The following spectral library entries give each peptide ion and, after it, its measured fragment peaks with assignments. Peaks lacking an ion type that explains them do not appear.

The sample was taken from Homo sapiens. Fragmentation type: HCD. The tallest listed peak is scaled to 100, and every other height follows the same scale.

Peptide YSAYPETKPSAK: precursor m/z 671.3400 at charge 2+
[129.102,27] "y1-H2O"|[130.086,8] "y1-NH3"|[136.076,51] "imm Y"|[147.113,12] "y1"|[223.107,10] "a2"|
[227.102,6] "int(PE)"|[230.150,6] "int(TK)"|[233.092,40] "b2-H2O"|[251.102,14] "b2"|[304.129,73] "b3-H2O"|
[322.139,25] "b3"|[328.151,8] "int(PET)"|[384.225,6] "y4-H2O"|[402.235,36] "y4"|[429.239,32] "y8²⁺"|
[456.248,12] "int(PETK)"|[510.768,9] "y9²⁺"|[631.380,11] "y6"|[760.417,7] "y7"|[839.457,6] "y8-H2O"|
[857.470,100] "y8"|[1020.528,8] "y9"|[1091.563,7] "y10"
Assignment confidence: 99%

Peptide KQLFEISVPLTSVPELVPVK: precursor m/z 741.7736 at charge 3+
[120.082,26] "imm F"|[129.103,28] "y1-H2O"|[147.113,9] "y1"|[183.150,25] "int(PL-CO)"|[189.087,4] "int(TS)"|
[201.124,6] "int(IS)"|[211.145,20] "int(PL)"|[294.181,17] "int(PLT-H2O)"|[312.192,7] "int(PLT)"|[326.175,4] "int(VPE)"|
[340.188,8] "int(PEL)"|[343.235,46] "y3"|[391.245,20] "y7²⁺"|[411.262,7] "int(VPLT)"|[439.259,7] "int(VPEL)"|
[442.303,8] "y4"|[630.878,6] "y12-H2O²⁺"|[631.382,7] "y12-NH3²⁺"|[639.888,18] "y12²⁺"|[646.354,9] "b5"|
[759.437,5] "b6"|[781.483,100] "y7"|[828.458,5] "b7-H2O"|[846.470,8] "b7"|[927.536,17] "y17²⁺"|
[945.539,59] "b8"|[967.580,7] "y9"|[1068.634,25] "y10"|[1155.680,5] "b10"|[1278.781,5] "y12"
Assignment confidence: 99%

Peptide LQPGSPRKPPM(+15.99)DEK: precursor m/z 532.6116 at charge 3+
[129.102,1] "y1-H2O"|[147.113,3] "y1"|[155.081,2] "int(PG)"|[214.155,3] "a2"|[225.123,11] "b2-NH3"|
[242.113,2] "int(PGS)"|[242.150,23] "b2"|[258.144,4] "y2-H2O"|[276.155,7] "y2"|[391.180,2] "y3"|
[452.230,11] "y12³⁺"|[495.265,1] "int(PGSPR)"|[557.292,1] "y9²⁺"|[597.320,2] "y11-CH4SO²⁺"|[600.801,1] "y10²⁺"|
[623.362,4] "int(PGSPRK)"|[629.316,6] "y11²⁺"|[635.268,2] "y5"|[645.843,66] "y12-CH4SO²⁺"|[668.325,1] "y6-CH4SO"|
[668.837,8] "y12-H2O²⁺"|[669.334,9] "y12-NH3²⁺"|[677.842,100] "y12²⁺"|[732.321,3] "y6"|[733.360,5] "y13-NH3²⁺"
Assignment confidence: 99%

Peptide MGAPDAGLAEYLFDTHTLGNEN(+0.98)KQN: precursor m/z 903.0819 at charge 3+
[101.071,12] "imm Q"|[104.053,29] "imm M"|[110.071,21] "imm H"|[120.081,22] "imm F"|[136.076,28] "imm Y"|
[161.074,11] "a2"|[171.113,10] "int(GL)"|[185.092,18] "int(PD-CO)"|[189.069,100] "b2"|[213.087,57] "int(PD)"|
[226.119,10] "int(GAP)"|[242.149,13] "int(AGL)"|[243.110,16] "y2-H2O"|[244.092,23] "y2-NH3"|[260.106,53] "b3"|
[261.120,13] "y2"|[284.124,37] "int(APD)"|[341.146,20] "int(GAPD)"|[389.218,12] "y3"|[454.229,20] "int(PDAGL)"|
[504.238,11] "y4"|[628.792,10] "y11²⁺"|[766.354,9] "b9-H2O"|[804.344,24] "y7"|[816.389,8] "y14²⁺"|
[897.915,11] "y15²⁺"|[917.432,16] "y8"|[962.439,13] "y16²⁺"|[989.446,18] "y17-NH3²⁺"|[997.954,23] "y17²⁺"|
[1018.479,19] "y9"|[1074.502,8] "y19-NH3²⁺"|[1083.011,13] "y19²⁺"|[1083.511,20] "y19²⁺ 13C"|[1110.023,10] "y20-NH3²⁺"|
[1118.535,14] "y20²⁺"|[1155.534,9] "y10"|[1216.049,8] "y22-NH3²⁺"|[1224.577,14] "y22²⁺"|[1256.592,12] "y11"|
[1371.607,10] "y12"|[1518.669,10] "y13"
Assignment confidence: 85%
Alternatives: MGAPDAGLAEYLFDTHTLGNENKQN(+0.98), 10%

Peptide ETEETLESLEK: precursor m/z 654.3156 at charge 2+
[129.102,14] "y1-H2O"|[130.086,14] "y1-NH3"|[147.113,17] "y1"|[203.102,9] "a2"|[213.087,53] "b2-H2O"|
[231.098,22] "b2"|[258.144,17] "y2-H2O"|[276.154,19] "y2"|[330.168,9] "int(LES)"|[342.127,63] "b3-H2O"|
[389.240,11] "y3"|[476.271,100] "y4"|[587.299,34] "y5-H2O"|[605.310,86] "y5"|[718.400,63] "y6"|
[819.446,80] "y7"|[948.486,20] "y8"
Assignment confidence: 99%